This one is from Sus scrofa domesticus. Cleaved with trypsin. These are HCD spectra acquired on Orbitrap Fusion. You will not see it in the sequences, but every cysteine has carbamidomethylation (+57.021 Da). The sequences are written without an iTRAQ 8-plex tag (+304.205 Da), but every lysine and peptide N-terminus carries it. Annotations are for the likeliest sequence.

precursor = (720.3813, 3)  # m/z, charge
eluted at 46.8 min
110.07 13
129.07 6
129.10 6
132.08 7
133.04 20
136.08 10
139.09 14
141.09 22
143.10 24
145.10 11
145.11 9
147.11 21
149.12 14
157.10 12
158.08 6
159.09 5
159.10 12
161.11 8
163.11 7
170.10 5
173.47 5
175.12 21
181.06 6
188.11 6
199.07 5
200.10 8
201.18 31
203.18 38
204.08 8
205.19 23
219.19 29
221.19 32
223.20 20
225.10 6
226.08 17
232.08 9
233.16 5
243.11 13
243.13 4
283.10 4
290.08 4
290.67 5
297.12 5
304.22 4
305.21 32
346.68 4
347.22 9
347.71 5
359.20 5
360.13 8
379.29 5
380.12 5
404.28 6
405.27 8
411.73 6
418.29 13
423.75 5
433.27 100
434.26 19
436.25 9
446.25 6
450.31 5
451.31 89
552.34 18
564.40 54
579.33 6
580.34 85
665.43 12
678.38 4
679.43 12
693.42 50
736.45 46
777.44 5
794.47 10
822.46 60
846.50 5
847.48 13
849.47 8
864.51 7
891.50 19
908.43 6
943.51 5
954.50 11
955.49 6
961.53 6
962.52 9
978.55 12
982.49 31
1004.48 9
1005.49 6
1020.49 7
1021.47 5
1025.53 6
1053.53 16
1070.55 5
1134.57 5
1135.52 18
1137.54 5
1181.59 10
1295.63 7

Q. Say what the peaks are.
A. 451.31: y1+ +K, 564.40: y2+ +L, 679.43: y3+ +D, 736.45: y4+ +G, 864.51: y5+ +Q, 978.55: y6+ +N, 433.27: b1+ +Q, 580.34: b2+ +F, 693.42: b3+ +L, 822.46: b4+ +E, 982.49: b5+ +C, 1053.53: b6+ +A, 1181.59: b7+ +Q, 1295.63: b8+ +N, 846.50: y5-H2O+, 847.48: y5-NH3+, 423.75: y5-H2O++, 961.53: y6-NH3+, 405.27: a1+, 552.34: a2+, 665.43: a3+, 794.47: a4+, 954.50: a5+, 1025.53: a6+, 200.10: internal-AQ, 204.08: internal-CA-CO, 232.08: internal-CA, 243.11: internal-QN, 243.13: internal-LE, 290.08: internal-EC, 360.13: internal-CAQ, 133.04: C(cam) immonium

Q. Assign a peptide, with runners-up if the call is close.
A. {"QFLECAQNQGDLK": 0.99}

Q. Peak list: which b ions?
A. b1, b2, b3, b4, b5, b6, b7 and b8.

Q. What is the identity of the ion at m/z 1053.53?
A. The signal at m/z 1053.53 corresponds to b6+, namely the first 6 residues (QFLECA), charge 1+.